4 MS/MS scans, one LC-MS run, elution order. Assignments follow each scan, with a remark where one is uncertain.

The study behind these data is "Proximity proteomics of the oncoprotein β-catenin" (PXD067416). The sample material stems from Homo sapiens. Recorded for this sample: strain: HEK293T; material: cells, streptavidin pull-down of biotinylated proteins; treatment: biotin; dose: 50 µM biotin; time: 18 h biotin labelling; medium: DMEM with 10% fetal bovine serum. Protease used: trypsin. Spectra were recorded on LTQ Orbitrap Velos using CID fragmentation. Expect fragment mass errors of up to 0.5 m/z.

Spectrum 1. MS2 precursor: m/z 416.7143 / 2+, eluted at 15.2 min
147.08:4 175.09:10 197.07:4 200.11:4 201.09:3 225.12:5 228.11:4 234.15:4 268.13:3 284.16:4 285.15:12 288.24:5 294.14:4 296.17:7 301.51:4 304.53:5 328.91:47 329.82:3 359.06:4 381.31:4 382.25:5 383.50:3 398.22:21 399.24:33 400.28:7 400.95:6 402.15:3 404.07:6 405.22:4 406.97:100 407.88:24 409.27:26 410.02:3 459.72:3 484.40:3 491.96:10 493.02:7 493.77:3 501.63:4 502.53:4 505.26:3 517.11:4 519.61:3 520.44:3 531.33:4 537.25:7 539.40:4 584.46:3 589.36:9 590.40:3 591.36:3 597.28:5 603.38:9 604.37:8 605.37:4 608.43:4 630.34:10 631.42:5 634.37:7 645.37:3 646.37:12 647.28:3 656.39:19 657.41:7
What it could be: none found

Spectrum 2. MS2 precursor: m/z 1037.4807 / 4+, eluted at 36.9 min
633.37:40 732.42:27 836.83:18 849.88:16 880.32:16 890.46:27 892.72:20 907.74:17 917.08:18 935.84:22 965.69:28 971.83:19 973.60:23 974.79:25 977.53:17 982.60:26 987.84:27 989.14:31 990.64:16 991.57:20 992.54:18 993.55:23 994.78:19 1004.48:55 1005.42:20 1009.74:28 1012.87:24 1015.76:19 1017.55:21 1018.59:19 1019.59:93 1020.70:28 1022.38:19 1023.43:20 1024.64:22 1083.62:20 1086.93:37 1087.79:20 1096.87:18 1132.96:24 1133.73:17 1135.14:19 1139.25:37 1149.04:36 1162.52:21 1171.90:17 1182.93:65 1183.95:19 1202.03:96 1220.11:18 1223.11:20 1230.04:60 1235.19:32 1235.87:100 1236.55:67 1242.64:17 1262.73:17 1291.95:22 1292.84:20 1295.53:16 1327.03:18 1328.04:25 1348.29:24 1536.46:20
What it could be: unknown

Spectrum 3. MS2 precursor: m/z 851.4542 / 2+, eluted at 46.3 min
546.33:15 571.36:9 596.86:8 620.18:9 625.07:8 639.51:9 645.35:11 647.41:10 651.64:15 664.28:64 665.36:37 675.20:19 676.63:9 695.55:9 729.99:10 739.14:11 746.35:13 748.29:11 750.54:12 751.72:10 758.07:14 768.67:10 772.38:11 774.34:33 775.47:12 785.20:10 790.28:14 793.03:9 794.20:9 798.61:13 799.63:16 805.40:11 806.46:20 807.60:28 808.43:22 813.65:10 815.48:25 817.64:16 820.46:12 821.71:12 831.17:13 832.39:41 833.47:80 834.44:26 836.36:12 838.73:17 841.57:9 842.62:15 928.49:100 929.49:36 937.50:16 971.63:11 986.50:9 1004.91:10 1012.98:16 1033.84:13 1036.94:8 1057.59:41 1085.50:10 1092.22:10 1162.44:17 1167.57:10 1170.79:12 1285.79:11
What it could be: not identified

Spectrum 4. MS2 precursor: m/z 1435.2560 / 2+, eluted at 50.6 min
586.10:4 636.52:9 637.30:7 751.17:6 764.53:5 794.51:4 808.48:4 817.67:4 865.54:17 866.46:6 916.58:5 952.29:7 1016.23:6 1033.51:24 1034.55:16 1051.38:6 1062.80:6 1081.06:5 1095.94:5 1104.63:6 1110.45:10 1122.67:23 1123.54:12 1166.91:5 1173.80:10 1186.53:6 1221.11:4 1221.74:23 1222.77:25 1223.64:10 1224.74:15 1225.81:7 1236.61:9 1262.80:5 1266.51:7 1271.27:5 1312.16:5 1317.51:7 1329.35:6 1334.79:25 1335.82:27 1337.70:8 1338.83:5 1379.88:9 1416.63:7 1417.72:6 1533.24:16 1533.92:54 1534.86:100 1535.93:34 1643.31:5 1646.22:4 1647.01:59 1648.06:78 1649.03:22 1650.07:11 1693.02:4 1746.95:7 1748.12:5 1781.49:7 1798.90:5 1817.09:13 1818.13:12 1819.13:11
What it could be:
1. LSTGIALIGEPAVIFLDEPSTGMDPVAR: 60%
Assigned peaks:
| m/z | ion |
|---|---|
| 1534.86 | y14 |
| 1648.06 | y15 |
| 1746.95 | y16 |
| 1051.38 | y20++ |
| 1222.77 | b13 |
| 1335.82 | b14 |
| 916.58 | y9-NH3 |
| 808.48 | b9-H2O |
| 1693.02 | b17-H2O |
| 1223.64 | b13 iso1 |
| 1535.93 | y14 iso1 |
| 1649.03 | y15 iso1 |
| 1748.12 | y16 iso1 |